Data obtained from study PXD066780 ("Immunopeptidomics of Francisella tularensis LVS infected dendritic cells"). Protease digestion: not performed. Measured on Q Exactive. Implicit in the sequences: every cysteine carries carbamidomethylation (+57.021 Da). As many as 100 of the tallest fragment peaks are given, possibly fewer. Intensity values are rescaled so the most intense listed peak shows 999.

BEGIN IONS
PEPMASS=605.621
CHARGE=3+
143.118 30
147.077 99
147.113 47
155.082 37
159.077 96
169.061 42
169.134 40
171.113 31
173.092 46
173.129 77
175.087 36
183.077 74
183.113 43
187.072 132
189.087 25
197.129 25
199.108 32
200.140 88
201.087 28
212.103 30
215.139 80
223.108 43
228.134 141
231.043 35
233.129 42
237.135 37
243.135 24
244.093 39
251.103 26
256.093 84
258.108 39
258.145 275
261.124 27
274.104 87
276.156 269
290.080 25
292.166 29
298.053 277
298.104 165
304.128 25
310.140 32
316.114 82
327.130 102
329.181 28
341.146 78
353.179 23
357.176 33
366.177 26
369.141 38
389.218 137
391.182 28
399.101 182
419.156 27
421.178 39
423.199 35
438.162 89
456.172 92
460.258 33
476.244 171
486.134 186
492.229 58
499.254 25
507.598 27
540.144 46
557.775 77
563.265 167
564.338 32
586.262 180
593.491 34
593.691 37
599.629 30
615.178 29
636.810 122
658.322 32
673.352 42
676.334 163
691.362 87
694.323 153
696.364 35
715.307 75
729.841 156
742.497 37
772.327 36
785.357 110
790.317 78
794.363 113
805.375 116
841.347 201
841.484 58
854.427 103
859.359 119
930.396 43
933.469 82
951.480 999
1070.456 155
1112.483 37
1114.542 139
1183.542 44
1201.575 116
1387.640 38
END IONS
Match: GGIEADASYPYKATDEK, firm, 99%
Mods: none | Matched intensity: 61% | Cleavages seen: 14 of 16 | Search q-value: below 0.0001 | Source protein: Cathepsin S (Ctss, O70370) | Position in protein: 205-221 | Taxon: Mus musculus | Neutral mass: 1813.841 Da | Residues the ladder does not order: G1-I3
Matched peaks: y8 at 951.48, y2-H2O at 258.15, y2 at 276.16, y8++ at 476.24, y5 at 563.27, int. EAD-H2O at 298.10, int. PYKATD at 676.33, y13++ at 729.84, y12++ at 694.32, b3 at 228.13, y9 at 1114.54, int. PYK at 389.22, int. AD at 187.07, y11++ at 636.81, y10 at 1201.58, y14++ at 794.36, y14-H2O++ at 785.36, y7 at 854.43, int. AS at 159.08, a3 at 200.14, y6 at 691.36, int. DAS at 274.10, int. DAS-H2O at 256.09, int. EAD at 316.11, y8-H2O at 933.47, int. IE-CO at 215.14, y9++ at 557.78, int. EA-H2O at 183.08, y4 at 492.23, y1 at 147.11, int. AT at 173.09, int. SY-CO at 223.11, int. YP-CO at 233.13, y6-H2O at 673.35, int. ADA at 258.11, y12 at 1387.64, int. AT-H2O at 155.08, b4 at 357.18, int. PYKA at 460.26, int. GI at 171.11, int. GI-CO at 143.12, int. YK at 292.17, y3 at 391.18, int. EA at 201.09, a4 at 329.18, int. YP at 261.12, int. SY at 251.10, int. IE at 243.14